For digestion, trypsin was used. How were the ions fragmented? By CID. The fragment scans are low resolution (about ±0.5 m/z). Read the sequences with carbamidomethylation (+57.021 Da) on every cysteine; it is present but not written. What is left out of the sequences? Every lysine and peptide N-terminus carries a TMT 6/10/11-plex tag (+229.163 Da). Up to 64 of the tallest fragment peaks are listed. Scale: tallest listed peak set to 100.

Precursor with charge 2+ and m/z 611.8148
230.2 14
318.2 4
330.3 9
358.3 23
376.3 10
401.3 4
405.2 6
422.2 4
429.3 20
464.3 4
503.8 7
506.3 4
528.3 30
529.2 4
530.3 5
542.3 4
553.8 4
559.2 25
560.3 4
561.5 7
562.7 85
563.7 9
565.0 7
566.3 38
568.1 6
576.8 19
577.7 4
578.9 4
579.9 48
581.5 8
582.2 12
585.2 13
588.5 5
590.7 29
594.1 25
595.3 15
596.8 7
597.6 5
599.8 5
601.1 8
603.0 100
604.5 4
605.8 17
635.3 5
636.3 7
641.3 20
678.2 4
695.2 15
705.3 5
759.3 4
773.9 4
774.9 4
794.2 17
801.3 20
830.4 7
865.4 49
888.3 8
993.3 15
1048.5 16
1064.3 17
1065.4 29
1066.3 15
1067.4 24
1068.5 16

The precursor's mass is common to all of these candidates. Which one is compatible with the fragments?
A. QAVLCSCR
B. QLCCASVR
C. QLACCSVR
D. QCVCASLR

A

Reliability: very high, 99%
Peak identities: {"y3": 422.2, "y4": 582.2, "y5": 695.2, "y6": 794.2, "y7": 865.4, "b1": 358.3, "b2": 429.3, "b3": 528.3, "b4": 641.3, "b5": 801.3, "b6": 888.3, "b7": 1048.5, "y2-NH3": 318.2, "y3-NH3": 405.2, "y4-NH3": 565.0, "y5-NH3": 678.2, "a1": 330.3, "a2": 401.3, "prec-H2O^2": 603.0, "b3 iso1": 529.2}